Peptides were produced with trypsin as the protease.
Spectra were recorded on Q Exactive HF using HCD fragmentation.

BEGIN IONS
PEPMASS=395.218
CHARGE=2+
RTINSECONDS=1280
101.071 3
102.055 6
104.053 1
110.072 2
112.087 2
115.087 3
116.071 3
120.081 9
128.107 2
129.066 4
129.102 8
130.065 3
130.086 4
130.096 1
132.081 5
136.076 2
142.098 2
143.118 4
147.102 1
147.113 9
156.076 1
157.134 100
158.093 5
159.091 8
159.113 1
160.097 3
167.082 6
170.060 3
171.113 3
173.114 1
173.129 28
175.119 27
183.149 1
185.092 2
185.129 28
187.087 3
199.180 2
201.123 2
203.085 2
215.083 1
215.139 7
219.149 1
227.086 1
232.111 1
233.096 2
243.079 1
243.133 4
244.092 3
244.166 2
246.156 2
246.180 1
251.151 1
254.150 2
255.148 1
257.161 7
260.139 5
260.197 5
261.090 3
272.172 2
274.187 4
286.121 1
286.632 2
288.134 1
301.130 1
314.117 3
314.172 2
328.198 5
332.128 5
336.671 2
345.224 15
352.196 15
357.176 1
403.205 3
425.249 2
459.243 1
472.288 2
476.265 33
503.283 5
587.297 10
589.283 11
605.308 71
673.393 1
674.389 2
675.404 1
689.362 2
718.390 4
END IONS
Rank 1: ALEMAVR
Posterior probability: 0.99
Also possible: none in contention
Monoisotopic mass: 788.4215 Da
Intensity explained: 63%
Cleavages seen: 6 of 6
Neutral mass: 788.421 Da
Residues the ladder does not order: none
Labelled peaks: 175.12 y1, 274.19 y2, 345.22 y3, 476.27 y4, 605.31 y5, 718.39 y6, 185.13 b2, 314.17 b3, 158.09 y1-NH3, 257.16 y2-NH3, 328.20 y3-NH3, 459.24 y4-NH3, 587.30 y5-H2O, 157.13 a2, 143.12 int. AV-CO, 171.11 int. AV, 203.09 int. MA, 215.14 int. LE-CO, 233.10 int. EM-CO, 243.08 int. EM-H2O, 243.13 int. LE, 261.09 int. EM, 314.12 int. EMA-H2O, 332.13 int. EMA, 102.06 imm(E), 104.05 imm(M), 112.09 imm(R-NH3)